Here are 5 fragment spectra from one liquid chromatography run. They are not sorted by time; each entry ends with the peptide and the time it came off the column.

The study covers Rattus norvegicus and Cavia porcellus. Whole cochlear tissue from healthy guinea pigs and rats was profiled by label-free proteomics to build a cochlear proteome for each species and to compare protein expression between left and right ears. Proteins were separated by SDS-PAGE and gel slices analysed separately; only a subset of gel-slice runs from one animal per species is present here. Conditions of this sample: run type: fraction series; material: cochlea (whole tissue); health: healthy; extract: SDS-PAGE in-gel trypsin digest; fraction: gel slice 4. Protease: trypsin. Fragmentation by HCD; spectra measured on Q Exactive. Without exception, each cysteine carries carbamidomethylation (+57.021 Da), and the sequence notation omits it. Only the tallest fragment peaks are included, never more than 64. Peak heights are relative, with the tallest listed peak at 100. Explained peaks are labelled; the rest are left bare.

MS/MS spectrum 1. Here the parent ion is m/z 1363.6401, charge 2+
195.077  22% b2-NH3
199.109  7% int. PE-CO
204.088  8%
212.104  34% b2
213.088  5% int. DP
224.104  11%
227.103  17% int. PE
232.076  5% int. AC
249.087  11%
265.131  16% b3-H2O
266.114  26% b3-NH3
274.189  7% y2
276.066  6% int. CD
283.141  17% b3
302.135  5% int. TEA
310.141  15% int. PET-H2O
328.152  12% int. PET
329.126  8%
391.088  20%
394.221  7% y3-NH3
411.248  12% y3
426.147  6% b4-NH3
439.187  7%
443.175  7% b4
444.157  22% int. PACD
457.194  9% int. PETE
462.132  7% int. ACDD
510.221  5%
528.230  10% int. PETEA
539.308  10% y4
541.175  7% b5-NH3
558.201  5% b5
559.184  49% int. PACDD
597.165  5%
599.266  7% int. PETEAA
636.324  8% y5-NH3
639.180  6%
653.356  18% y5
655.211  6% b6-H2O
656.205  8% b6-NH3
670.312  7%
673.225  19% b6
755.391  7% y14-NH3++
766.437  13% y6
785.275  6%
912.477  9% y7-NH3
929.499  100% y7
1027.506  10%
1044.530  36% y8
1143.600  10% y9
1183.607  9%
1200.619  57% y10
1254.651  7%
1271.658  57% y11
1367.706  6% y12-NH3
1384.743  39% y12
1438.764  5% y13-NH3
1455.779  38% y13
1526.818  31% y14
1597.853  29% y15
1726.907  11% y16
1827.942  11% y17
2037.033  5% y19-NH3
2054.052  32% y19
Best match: NPACDDPETEAAALAGVDYLNQHVR (high)
RT: 36.7 min

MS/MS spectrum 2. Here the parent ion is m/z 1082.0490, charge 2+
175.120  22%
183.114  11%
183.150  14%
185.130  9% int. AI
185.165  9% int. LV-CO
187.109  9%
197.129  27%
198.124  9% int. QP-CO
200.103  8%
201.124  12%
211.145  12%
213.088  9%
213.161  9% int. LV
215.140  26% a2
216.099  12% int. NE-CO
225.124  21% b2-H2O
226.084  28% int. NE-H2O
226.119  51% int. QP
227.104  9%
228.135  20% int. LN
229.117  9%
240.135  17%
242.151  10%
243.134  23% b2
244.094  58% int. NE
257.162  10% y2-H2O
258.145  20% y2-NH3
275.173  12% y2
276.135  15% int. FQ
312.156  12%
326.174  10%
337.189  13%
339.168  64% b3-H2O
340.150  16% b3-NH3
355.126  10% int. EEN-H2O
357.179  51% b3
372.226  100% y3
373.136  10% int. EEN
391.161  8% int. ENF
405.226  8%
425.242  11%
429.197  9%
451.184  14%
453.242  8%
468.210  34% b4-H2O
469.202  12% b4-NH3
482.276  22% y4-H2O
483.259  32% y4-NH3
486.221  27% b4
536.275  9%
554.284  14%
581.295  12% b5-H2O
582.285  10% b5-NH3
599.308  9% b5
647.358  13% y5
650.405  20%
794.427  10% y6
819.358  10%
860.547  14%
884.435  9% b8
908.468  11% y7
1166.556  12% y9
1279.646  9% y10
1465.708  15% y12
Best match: ELNELVDAIEENFFQPQK (high)
RT: 50.5 min

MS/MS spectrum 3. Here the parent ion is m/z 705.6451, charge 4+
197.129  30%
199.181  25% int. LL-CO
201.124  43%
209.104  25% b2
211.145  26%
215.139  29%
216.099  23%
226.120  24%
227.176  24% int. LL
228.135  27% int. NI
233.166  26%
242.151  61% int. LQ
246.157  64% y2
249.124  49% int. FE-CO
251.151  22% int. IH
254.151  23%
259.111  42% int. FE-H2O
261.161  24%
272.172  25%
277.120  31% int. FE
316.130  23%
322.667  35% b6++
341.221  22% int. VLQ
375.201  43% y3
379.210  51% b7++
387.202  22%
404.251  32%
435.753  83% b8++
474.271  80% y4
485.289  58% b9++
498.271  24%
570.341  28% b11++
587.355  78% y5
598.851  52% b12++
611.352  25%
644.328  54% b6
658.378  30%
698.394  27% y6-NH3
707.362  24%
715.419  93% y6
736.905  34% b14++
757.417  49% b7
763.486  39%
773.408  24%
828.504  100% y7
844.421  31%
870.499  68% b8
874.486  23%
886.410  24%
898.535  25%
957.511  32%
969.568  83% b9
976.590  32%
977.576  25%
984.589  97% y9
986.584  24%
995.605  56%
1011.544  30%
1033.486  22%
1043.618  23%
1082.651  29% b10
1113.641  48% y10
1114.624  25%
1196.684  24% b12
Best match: AHNIHALLVIGGFEAYEGVLQLVEAR (high)
RT: 52.6 min

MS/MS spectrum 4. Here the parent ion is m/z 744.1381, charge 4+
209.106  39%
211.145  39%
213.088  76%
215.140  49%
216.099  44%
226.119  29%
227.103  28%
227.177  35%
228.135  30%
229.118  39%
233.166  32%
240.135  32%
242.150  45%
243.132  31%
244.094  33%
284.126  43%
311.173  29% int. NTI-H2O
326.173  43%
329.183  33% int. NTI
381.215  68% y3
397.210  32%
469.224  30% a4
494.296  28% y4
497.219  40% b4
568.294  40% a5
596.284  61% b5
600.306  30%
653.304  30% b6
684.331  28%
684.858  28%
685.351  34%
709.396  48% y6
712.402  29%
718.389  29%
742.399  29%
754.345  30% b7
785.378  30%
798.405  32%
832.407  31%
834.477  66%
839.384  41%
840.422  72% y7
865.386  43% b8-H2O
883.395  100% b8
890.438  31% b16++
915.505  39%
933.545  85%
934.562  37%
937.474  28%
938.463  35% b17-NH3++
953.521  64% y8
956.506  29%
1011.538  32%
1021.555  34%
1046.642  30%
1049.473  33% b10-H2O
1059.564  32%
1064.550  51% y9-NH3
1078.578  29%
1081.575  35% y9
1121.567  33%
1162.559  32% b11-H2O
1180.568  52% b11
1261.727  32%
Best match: LMDHVGTEPSIKEDQVIQLMNTIFSK (high)
RT: 46.8 min

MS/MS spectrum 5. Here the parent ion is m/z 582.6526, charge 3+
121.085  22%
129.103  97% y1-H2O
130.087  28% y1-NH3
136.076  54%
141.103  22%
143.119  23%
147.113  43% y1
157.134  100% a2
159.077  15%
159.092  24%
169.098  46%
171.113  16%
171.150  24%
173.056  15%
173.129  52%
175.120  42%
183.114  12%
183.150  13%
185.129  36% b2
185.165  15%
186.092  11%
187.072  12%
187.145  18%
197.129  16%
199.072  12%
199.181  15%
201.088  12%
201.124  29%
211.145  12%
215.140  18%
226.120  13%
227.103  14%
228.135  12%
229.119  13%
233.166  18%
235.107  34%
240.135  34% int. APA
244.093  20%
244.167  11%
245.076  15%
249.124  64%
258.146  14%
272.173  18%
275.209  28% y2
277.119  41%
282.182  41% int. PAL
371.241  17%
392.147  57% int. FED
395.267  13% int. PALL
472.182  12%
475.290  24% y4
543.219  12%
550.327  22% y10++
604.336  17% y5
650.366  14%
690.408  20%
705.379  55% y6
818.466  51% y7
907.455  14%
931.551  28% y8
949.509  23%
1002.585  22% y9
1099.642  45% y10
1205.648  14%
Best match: ALFEDAPALLTEAEKK (high)
RT: 35.4 min